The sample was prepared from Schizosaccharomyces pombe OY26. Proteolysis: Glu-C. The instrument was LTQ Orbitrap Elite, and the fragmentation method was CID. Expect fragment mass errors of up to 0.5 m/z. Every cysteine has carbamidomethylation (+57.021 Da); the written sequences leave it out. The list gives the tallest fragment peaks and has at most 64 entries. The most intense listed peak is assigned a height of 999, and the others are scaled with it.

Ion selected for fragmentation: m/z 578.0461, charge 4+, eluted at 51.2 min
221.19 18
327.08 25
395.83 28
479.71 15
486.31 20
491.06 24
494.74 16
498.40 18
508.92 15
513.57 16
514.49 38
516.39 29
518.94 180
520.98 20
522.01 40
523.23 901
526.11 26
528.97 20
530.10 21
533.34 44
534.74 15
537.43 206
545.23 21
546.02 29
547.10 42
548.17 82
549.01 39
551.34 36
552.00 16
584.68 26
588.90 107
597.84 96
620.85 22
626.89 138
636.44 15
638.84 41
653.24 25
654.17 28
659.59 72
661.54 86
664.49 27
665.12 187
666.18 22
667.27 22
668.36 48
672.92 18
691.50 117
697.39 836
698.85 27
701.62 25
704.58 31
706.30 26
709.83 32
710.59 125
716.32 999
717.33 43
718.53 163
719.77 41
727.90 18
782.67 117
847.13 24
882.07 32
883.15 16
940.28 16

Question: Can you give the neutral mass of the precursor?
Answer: In daltons, 2308.155, from (m/z − 1.00728) × 4.

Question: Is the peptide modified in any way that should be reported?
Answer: No modification to report.

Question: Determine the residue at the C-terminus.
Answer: Glutamate, E.

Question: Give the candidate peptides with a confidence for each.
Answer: YGPNDAKKNQVTAVRRDTFE
Confidence in the match: firm, 99%
Could also be: none

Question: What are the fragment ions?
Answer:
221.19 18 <?>
327.08 25 <?>
395.83 28 <?>
479.71 15 <?>
486.31 20 <?>
491.06 24 <?>
494.74 16 <?>
498.40 18 <?>
508.92 15 <?>
513.57 16 <?>
514.49 38 <?>
516.39 29 <?>
518.94 180 <?>
520.98 20 <?>
522.01 40 <?>
523.23 901 <?>
526.11 26 <?>
528.97 20 <?>
530.10 21 <?>
533.34 44 <?>
534.74 15 <?>
537.43 206 <?>
545.23 21 <?>
546.02 29 <?>
547.10 42 <b5>
548.17 82 <?>
549.01 39 <?>
551.34 36 <?>
552.00 16 <?>
584.68 26 <?>
588.90 107 <?>
597.84 96 <?>
620.85 22 <?>
626.89 138 <y16+++>
636.44 15 <?>
638.84 41 <?>
653.24 25 <?>
654.17 28 <?>
659.59 72 <?>
661.54 86 <y11++>
664.49 27 <?>
665.12 187 <y17+++>
666.18 22 <?>
667.27 22 <y5>
668.36 48 <?>
672.92 18 <?>
691.50 117 <?>
697.39 836 <y18+++>
698.85 27 <?>
701.62 25 <?>
704.58 31 <?>
706.30 26 <?>
709.83 32 <?>
710.59 125 <?>
716.32 999 <y19+++>
717.33 43 <?>
718.53 163 <y12++>
719.77 41 <?>
727.90 18 <?>
782.67 117 <y13++>
847.13 24 <?>
882.07 32 <y15++>
883.15 16 <?>
940.28 16 <?>

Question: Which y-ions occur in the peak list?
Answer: y5, y11, y12, y13, y15, y16, y17, y18 and y19.

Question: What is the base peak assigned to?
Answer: The peak at m/z 716.32 is y19+++: the last 19 residues (GPNDAKKNQVTAVRRDTFE), charge 3+.